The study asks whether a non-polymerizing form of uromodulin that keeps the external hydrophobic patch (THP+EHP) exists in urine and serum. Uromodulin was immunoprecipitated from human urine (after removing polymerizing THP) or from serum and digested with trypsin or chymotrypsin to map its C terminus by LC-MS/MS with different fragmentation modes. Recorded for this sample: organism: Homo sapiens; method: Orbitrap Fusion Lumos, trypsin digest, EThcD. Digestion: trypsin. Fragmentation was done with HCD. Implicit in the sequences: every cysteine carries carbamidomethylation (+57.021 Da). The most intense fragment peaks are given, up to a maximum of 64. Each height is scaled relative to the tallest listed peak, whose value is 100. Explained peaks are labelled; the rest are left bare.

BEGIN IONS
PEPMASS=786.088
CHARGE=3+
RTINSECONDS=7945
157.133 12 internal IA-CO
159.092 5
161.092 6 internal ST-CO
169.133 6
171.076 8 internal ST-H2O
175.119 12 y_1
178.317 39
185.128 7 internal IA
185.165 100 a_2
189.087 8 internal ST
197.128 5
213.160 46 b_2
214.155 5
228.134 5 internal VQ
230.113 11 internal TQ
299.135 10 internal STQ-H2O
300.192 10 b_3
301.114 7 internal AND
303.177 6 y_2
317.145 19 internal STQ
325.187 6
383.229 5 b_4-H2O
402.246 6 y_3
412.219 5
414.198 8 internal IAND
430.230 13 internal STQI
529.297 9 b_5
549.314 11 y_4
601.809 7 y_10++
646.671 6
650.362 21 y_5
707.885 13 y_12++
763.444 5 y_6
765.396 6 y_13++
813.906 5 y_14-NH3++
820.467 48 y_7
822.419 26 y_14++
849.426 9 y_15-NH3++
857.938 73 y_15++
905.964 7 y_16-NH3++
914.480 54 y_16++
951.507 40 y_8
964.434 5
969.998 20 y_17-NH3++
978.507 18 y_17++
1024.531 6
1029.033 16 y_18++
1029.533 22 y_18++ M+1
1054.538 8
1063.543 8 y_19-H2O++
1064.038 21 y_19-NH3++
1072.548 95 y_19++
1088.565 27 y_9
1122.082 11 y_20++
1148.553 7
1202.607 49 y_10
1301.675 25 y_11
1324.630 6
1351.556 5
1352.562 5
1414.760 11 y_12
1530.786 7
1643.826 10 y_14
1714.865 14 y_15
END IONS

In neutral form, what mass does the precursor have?
2355.242 Da. Working: subtract the proton mass 1.00728 from the m/z, then multiply by 3.

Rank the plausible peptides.
IVSTQIANDLVNHMGITFVQR
Reliability: near certain, 99%

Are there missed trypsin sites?
It has none.

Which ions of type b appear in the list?
b2, b3 and b5.

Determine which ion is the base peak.
What appears at m/z 185.165 is a_2, namely the first 2 residues (IV), charge 1+, minus CO.

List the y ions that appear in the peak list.
y1, y2, y3, y4, y5, y6, y7, y8, y9, y10, y11, y12, y13, y14, y15, y16, y17, y18, y19 and y20.